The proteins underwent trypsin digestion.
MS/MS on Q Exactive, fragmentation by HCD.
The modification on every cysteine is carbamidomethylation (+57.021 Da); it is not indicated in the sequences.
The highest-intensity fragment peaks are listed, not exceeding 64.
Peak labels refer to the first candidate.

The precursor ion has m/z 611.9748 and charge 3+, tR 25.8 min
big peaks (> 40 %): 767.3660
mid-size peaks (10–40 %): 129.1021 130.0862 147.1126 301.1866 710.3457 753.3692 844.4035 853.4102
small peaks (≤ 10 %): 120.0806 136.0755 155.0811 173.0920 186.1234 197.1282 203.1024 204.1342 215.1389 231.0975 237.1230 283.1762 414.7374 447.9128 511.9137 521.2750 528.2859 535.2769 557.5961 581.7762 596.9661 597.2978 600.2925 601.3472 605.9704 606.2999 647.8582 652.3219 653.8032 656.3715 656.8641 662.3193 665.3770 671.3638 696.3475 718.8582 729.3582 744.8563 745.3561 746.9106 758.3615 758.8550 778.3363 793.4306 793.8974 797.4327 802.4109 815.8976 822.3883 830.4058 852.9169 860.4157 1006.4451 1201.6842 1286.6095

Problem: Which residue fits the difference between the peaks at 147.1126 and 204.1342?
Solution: The two peaks differ by 57.0216; this matches glycine (G), residue mass 57.0215.

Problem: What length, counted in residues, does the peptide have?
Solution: It contains 16 residues.

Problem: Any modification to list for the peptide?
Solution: No, there is none to report.

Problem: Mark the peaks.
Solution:
* 147.1126 = y1 +K
* 204.1342 = y2 +G
* 301.1866 = y3 +P
* 414.7374 = y8 2+
* 671.3638 = y12 2+
* 802.4109 = y14 2+ +FD
* 535.2769 = y14 3+
* 231.0975 = b2 +TE
* 778.3363 = b6
* 1006.4451 = b8 +ID
* 581.7762 = b9 2+ +R
* 653.8032 = b11 2+ +GS
* 710.3457 = b12 2+ +L
* 767.3660 = b13 2+ +N
* 815.8976 = b14 2+ +P
* 844.4035 = b15 2+ +G
* 129.1021 = y1-H2O
* 130.0862 = y1-NH3
* 186.1234 = y2-H2O
* 283.1762 = y3-H2O
* 793.8974 = y14-NH3 2+
* 758.3615 = b13-H2O 2+
* 758.8550 = b13-NH3 2+
* 203.1024 = a2
* 605.9704 = precursor-H2O 3+
* 606.2999 = precursor-NH3 3+
* 155.0811 = internal PG
* 120.0806 = imm. F

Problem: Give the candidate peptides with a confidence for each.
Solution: TEFDREIDRGSLNPGK (very strong, 99%)